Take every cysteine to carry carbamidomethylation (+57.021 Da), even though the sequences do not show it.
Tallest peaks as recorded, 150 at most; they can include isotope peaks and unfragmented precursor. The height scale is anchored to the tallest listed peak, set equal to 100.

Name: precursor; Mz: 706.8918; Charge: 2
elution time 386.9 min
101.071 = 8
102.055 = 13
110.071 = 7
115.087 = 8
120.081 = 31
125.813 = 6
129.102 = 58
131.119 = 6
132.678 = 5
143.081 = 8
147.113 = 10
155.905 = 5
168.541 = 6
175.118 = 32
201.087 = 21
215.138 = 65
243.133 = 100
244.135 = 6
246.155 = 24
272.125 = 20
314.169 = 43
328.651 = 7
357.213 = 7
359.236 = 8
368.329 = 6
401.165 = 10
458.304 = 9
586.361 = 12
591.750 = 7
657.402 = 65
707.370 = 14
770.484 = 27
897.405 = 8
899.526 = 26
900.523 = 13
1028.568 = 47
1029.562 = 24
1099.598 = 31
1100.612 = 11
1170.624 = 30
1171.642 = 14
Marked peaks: 175.118 = y1 +R | 246.155 = y2 +A | 359.236 = y3 +L | 458.304 = y4 +V | 586.361 = y5 +Q | 657.402 = y6 +A | 770.484 = y7 +I | 899.526 = y8 +E | 1028.568 = y9 +E | 1099.598 = y10 +A | 243.133 = b2 +LE | 314.169 = b3 +A | 215.138 = a2 | 115.087 = internal AA-28 | 143.081 = internal AA | 201.087 = internal EA | 272.125 = internal EAA | 401.165 = internal EAAE | 101.071 = Q immonium | 102.055 = E immonium | 244.135 = b2 isotope | 900.523 = y8 isotope
Sequence: LEAAEEIAQVLAR
P(correct): 0.99
Elemental formula: C61H105N17O21
Share of listed intensity explained: 69%
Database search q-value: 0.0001
Protein: Prohibitin (TRIADDRAFT_64271, B3S840)
Location: 241-253
Neutral mass: 1411.769 Da

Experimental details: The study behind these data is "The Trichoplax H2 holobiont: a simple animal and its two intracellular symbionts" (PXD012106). The sample analysed here came from Trichoplax sp. H2. Conditions of this sample: material: whole animals. Digested with trypsin. Instrument: Q Exactive; fragmentation: HCD.